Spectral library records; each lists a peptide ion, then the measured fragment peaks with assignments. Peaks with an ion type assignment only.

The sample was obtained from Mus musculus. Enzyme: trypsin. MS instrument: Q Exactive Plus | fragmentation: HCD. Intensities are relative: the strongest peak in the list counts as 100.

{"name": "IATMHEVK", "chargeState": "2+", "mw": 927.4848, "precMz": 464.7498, "mass_to_charge": [72.081, 74.061, 84.045, 84.081, 86.097, 102.055, 104.053, 110.071, 129.102, 130.086, 147.113, 157.133, 185.129, 372.689, 499.195, 512.278, 744.371, 815.405], "height": [33, 7, 25, 55, 100, 23, 8, 40, 67, 18, 31, 20, 12, 5, 6, 11, 11, 11], "annotation": ["V immonium", "T immonium", "E-18 immonium", "K-17 immonium", "L/I immonium", "E immonium", "M immonium", "H immonium", "y1-18", "y1-17", "y1", "a2", "b2", "y6^2", "TMHE internal", "y4", "y6", "y7"]}
Certainty: 98%